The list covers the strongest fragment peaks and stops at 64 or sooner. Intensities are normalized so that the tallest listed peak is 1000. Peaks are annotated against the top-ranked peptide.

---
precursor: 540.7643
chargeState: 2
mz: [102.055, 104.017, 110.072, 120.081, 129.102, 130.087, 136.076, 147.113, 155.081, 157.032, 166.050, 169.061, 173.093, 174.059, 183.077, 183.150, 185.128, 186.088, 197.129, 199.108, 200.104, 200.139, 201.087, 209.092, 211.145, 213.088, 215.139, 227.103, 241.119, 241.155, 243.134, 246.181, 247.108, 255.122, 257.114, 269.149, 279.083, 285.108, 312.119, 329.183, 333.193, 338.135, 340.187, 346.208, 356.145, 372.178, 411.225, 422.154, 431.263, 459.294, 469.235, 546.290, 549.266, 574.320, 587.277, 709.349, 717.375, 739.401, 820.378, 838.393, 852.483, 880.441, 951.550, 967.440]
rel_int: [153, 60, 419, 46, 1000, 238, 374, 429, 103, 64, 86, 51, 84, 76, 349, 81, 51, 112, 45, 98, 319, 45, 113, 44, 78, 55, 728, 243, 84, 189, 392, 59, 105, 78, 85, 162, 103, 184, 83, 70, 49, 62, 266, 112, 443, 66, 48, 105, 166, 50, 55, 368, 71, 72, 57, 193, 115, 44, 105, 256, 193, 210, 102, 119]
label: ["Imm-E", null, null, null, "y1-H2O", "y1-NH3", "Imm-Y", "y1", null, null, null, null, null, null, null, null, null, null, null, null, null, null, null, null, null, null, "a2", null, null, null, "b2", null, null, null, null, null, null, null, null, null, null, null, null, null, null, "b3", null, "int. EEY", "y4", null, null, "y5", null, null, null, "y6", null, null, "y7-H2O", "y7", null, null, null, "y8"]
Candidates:
* LEEYN[Deamidated]GNLK, probability 0.99
Formula: C47H73N11O18; Mass error: +0.5 ppm; Bond coverage: 6 of 8; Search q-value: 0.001; Taxon: Bacillus subtilis

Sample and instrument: This one is from Bacillus subtilis subsp. subtilis str. 168. Recorded for this sample: strain: 168. Digestion protease: trypsin. Spectra were acquired on Q Exactive.